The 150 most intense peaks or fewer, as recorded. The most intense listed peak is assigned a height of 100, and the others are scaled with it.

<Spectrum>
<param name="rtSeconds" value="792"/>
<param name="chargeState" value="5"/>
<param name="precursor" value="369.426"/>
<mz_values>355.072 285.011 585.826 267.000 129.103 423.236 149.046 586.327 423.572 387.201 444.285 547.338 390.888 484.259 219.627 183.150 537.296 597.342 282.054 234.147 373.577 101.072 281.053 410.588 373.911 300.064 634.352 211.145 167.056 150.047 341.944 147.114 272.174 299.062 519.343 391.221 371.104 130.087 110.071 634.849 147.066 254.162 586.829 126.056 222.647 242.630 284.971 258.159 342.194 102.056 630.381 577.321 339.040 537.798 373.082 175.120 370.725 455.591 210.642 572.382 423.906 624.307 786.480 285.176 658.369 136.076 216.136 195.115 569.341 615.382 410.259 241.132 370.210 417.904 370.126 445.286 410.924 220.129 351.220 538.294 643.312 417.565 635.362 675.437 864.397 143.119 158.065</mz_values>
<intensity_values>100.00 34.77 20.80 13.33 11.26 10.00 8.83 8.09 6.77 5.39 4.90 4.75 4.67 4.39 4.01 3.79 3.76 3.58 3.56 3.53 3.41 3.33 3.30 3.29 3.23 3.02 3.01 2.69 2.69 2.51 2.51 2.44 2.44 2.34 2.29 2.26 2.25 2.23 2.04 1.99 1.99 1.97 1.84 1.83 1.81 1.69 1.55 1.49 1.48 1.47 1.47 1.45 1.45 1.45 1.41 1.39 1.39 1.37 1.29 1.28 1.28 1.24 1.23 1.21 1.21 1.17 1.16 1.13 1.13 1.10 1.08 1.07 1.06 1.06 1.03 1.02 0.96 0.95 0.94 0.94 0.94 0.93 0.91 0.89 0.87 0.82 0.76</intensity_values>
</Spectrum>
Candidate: TREPLQPRPPVKPLSK (highly likely)
Modified residues: none
Formula: C83H143N25O22
Matched intensity: 16%
From protein: Small ribosomal subunit protein mS27 (MRP13, P12686)
Protein positions: 84-99
Taxon: Saccharomyces cerevisiae
Observed mass: 1842.094 Da
Explained peaks: 101.072 immonium Q, 102.056 immonium E, 129.103 y1-H2O, 130.087 y1-NH3, 147.114 y1, 216.136 y2-H2O, 222.647 y4++, 234.147 y2, 241.132 b2-NH3, 242.630 b4++, 258.159 b2, 373.577 y10+++, 373.911 y10+++ M+1, 387.201 b3, 444.285 y4, 445.286 y4 M+1, 484.259 b4, 572.382 y5, 597.342 b5, 615.382 y11-NH3++

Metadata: The sample under study is from Saccharomyces cerevisiae. Recorded for this sample: material: mitochondria; genotype: fmp40 deletion; method: Orbitrap Exploris 480, DDA positive mode. The peptides come from proteins digested with trypsin. Method used for fragmentation: HCD.